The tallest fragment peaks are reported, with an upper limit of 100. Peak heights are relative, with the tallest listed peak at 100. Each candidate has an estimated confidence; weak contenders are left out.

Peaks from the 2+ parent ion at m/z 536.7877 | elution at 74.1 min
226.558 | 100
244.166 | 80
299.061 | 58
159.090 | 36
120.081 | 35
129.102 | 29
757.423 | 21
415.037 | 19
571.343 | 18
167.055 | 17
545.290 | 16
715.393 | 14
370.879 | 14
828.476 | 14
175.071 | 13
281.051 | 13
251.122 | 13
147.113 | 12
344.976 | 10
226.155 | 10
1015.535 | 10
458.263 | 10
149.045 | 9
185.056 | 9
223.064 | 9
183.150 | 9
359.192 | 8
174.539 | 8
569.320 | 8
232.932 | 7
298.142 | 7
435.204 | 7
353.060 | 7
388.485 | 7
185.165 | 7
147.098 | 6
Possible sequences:
* DSLWLVDPK 0.85
* DSLWIVDPK 0.15
Mods: none
Elemental formula: C50H77N11O15
Calculated monoisotopic mass: 1071.5601 Da
Precursor error: +0.7 ppm
Share of listed intensity explained: 38%
Precursor neutral mass: 1071.561 Da
Order taken from the database: D1-L3
Fragment ions for the leading candidate: 129.102 (y1-H2O), 147.113 (y1), 159.090 (imm W), 175.071 (a2), 185.056 (b2-H2O), 226.155 (y2-H2O), 244.166 (y2), 298.142 (b3-H2O), 359.192 (y3), 458.263 (y4), 571.343 (y5), 757.423 (y6)

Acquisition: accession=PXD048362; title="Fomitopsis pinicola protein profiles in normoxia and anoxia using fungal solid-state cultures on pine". Species sampled: Fomitopsis pinicola. Digest: trypsin. MS instrument: Orbitrap Exploris 480.